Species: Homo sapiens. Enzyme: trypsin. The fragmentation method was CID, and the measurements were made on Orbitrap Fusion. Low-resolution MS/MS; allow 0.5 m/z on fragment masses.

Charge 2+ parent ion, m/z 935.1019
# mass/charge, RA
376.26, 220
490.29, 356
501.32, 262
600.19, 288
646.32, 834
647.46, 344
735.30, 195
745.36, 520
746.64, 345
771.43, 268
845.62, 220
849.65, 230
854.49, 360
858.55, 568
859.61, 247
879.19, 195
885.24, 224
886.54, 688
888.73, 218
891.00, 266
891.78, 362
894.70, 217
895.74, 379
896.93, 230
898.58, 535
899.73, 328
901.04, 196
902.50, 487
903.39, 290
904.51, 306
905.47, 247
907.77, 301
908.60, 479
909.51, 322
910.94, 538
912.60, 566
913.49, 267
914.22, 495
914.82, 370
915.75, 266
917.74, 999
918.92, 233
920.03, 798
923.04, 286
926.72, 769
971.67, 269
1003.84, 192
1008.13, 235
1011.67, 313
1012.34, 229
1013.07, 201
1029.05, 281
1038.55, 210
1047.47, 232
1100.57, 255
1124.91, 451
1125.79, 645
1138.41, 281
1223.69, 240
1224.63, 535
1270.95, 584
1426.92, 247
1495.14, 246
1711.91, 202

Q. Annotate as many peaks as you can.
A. 376.26 -> y1; 490.29 -> y2; 501.32 -> b3; 600.19 -> b4; 646.32 -> y4; 647.46 -> y4 13C; 745.36 -> y5; 858.55 -> y6; 859.61 -> y6 13C; 898.58 -> b6; 899.73 -> b6 13C; 971.67 -> y7; 1011.67 -> b7; 1124.91 -> b8; 1223.69 -> b9

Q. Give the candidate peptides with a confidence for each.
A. (tmt)-TLGVK(ac)QLIVGVNK(tmt)
Est. probability: 0.99

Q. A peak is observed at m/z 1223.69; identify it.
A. It is b9 at m/z 1223.69: the first 9 residues (TLGVKQLIV), charge 1+.

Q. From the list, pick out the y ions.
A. y1, y2, y4, y5, y6 and y7.

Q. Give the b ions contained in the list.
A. b3, b4, b6, b7, b8 and b9.

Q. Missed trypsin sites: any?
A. No, none.